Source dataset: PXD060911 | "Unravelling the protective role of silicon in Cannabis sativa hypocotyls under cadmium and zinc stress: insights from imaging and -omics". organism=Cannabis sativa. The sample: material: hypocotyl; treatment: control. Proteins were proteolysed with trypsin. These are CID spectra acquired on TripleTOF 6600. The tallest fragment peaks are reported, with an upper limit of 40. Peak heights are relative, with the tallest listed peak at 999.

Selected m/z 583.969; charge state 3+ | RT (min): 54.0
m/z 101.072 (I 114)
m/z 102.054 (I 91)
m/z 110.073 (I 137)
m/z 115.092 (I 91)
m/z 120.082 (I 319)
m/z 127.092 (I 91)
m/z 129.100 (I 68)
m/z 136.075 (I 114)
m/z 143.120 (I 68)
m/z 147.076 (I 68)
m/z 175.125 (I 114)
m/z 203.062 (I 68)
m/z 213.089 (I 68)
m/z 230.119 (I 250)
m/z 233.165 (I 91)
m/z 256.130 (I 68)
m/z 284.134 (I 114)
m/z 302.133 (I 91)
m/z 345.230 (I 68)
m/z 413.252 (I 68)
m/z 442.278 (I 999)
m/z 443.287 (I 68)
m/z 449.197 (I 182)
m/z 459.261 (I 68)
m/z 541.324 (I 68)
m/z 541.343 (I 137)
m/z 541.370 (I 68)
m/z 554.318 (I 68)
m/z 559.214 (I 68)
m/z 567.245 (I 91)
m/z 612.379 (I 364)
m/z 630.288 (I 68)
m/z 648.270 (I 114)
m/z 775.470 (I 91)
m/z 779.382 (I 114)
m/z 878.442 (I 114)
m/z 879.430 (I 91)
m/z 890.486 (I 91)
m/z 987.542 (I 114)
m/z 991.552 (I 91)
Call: DSVFLSGGPDYAVPLGR, very high
Modified residues: none
Monoisotopic mass: 1748.8733 Da
Protein's organism: Cannabis sativa
Ion assignments:
m/z 101.072 (I 114) [n/a]
m/z 102.054 (I 91) [n/a]
m/z 110.073 (I 137) [n/a]
m/z 115.092 (I 91) [n/a]
m/z 120.082 (I 319) [imm. F]
m/z 127.092 (I 91) [n/a]
m/z 129.100 (I 68) [n/a]
m/z 136.075 (I 114) [imm. Y]
m/z 143.120 (I 68) [n/a]
m/z 147.076 (I 68) [n/a]
m/z 175.125 (I 114) [y(1)]
m/z 203.062 (I 68) [b(2)]
m/z 213.089 (I 68) [PD internal]
m/z 230.119 (I 250) [n/a]
m/z 233.165 (I 91) [n/a]
m/z 256.130 (I 68) [n/a]
m/z 284.134 (I 114) [b(3)-H2O]
m/z 302.133 (I 91) [b(3)]
m/z 345.230 (I 68) [y(3)]
m/z 413.252 (I 68) [n/a]
m/z 442.278 (I 999) [y(4)]
m/z 443.287 (I 68) [y(4) 13C]
m/z 449.197 (I 182) [b(4)]
m/z 459.261 (I 68) [n/a]
m/z 541.324 (I 68) [n/a]
m/z 541.343 (I 137) [y(5)]
m/z 541.370 (I 68) [n/a]
m/z 554.318 (I 68) [n/a]
m/z 559.214 (I 68) [n/a]
m/z 567.245 (I 91) [n/a]
m/z 612.379 (I 364) [y(6)]
m/z 630.288 (I 68) [n/a]
m/z 648.270 (I 114) [n/a]
m/z 775.470 (I 91) [y(7)]
m/z 779.382 (I 114) [n/a]
m/z 878.442 (I 114) [n/a]
m/z 879.430 (I 91) [n/a]
m/z 890.486 (I 91) [y(8)]
m/z 987.542 (I 114) [y(9)]
m/z 991.552 (I 91) [n/a]